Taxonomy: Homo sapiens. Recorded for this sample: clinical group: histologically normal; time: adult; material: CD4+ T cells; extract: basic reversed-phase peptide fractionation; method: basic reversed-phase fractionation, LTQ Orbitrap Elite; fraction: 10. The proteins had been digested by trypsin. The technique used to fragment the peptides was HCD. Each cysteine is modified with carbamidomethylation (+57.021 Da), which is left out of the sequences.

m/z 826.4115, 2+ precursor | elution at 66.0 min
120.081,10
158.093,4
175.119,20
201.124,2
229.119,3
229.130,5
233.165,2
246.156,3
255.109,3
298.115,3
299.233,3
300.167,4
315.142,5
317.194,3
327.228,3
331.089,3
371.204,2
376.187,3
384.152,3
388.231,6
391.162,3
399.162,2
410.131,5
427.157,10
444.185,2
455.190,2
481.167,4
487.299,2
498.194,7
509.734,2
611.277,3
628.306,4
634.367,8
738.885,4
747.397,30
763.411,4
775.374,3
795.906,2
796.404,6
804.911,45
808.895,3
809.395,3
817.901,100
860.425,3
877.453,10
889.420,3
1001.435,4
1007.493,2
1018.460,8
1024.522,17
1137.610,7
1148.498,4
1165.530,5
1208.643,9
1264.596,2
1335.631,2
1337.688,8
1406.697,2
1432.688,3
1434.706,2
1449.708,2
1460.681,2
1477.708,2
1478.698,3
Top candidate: (+43.01)-DREALFNEFVAAAR
ID confidence: 99%
Elemental formula: C72H110N22O23 | Share of listed intensity explained: 77% | Backbone bonds with an ion: 13 of 13 | Measured neutral mass: 1650.808 Da | Stretches of unproven order: none
Ions assigned: 175.119 -> y1 +R, 246.156 -> y2 +A, 317.194 -> y3 +A, 388.231 -> y4 +A, 487.299 -> y5 +V, 634.367 -> y6 +F, 763.411 -> y7 +E, 877.453 -> y8 +N, 1024.522 -> y9 +F, 1137.610 -> y10 +L, 1208.643 -> y11 +A, 1337.688 -> y12 +E, 747.397 -> y13^2 +R, 315.142 -> b2 +(+43.01)-DR, 444.185 -> b3 +E, 628.306 -> b5 +AL, 775.374 -> b6 +F, 889.420 -> b7 +N, 1018.460 -> b8 +E, 509.734 -> b8^2, 1165.530 -> b9 +F, 1264.596 -> b10 +V, 1335.631 -> b11 +A, 1477.708 -> b13 +AA, 158.093 -> y1-NH3, 229.130 -> y2-NH3, 300.167 -> y3-NH3, 371.204 -> y4-NH3, 860.425 -> y8-NH3, 1007.493 -> y9-NH3, 738.885 -> y13-NH3^2, 298.115 -> b2-NH3, 427.157 -> b3-NH3, 498.194 -> b4-NH3, 611.277 -> b5-NH3, 1001.435 -> b8-NH3, 1148.498 -> b9-NH3, 1460.681 -> b13-NH3, 1449.708 -> a13, 817.901 -> precursor-NH3^2, 376.187 -> internal-EFV, 391.162 -> internal-FNE, 120.081 -> F immonium, 1478.698 -> b13 iso1